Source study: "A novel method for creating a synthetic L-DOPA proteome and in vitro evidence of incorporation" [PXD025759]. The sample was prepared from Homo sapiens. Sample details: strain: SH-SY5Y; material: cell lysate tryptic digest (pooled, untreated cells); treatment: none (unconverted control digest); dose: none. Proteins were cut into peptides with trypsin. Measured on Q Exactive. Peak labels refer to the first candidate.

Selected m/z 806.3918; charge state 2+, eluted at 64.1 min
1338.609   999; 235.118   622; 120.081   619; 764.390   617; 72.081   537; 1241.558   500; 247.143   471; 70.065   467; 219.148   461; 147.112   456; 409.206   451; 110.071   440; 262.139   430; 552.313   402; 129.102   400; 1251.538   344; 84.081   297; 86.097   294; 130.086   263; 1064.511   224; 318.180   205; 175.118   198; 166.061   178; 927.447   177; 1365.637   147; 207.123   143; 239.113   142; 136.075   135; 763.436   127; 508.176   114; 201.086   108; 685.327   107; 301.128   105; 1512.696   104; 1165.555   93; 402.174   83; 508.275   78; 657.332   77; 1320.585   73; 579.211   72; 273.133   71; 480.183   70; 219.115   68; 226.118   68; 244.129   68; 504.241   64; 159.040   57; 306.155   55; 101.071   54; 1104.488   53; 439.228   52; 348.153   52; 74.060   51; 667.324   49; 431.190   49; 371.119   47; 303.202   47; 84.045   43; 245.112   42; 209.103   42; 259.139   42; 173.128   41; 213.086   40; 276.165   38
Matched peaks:
175.118 y(1) +R
276.165 y(2) +T
439.228 y(3) +Y
552.313 y(4) +I
764.390 y(6) +PD
927.447 y(7) +Y
1064.511 y(8) +H
1165.555 y(9) +T
1365.637 y(11) +AE
1512.696 y(12) +F
247.143 b(2) +VF
318.180 b(3) +A
685.327 b(6) +ETH
259.139 y(2)-17
219.148 a(2)
657.332 a(6)
201.086 AE internal
213.086 PD internal
239.113 TH internal
273.133 HY-28 internal
301.128 HY internal
348.153 FAE internal
402.174 THY internal
70.065 imm. P
72.081 imm. V
74.060 imm. T
84.045 imm. E-18
86.097 imm. L/I
110.071 imm. H
120.081 imm. F
136.075 imm. Y
Best candidate: VFAETHYPDIYTR, confident, 99%
Molecular formula: C75H106N18O22; Theoretical neutral mass: 1610.7729 Da; Bond coverage: 11 of 12